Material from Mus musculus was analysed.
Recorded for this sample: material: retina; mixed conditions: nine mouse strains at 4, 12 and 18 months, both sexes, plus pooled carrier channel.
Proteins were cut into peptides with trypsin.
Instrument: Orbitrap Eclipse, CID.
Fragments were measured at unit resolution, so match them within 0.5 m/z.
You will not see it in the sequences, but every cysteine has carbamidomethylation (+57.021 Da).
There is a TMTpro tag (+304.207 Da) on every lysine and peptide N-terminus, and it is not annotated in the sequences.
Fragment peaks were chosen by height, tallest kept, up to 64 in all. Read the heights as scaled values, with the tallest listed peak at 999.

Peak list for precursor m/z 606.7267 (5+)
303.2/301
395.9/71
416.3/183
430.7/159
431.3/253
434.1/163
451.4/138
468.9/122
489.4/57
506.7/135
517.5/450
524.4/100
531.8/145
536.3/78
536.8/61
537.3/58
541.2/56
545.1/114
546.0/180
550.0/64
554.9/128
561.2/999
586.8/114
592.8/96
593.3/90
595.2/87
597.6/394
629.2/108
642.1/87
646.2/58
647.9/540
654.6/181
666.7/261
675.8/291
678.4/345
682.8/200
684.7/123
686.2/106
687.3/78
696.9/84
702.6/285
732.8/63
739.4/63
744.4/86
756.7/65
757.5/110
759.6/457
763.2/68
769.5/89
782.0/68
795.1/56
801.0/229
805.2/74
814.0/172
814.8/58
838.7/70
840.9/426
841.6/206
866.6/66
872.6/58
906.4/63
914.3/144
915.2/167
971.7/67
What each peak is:
303.2: y3
416.3: y4
434.1: b2(2+) or b1
597.6: b5(2+)
675.8: y14(2+)
702.6: b7(2+)
744.4: y8
759.6: b8(2+)
814.0: y16(2+)
838.7: a2
840.9: b9(2+)
866.6: b2
Possible identities: {"EKPDDPLNYFIGGCAGGLTLGAR": "99%"}
PTMs: only the fixed ones
Calculated monoisotopic mass: 3028.5937 Da
Intensity explained: 28%
Bonds covered: 8 of 22
Protein match: NADH dehydrogenase [ubiquinone] 1 alpha subcomplex subunit 11 (Ndufa11, Q9D8B4)
Position in protein: 82-104
Protein's organism: Mus musculus
Observed mass: 3028.597 Da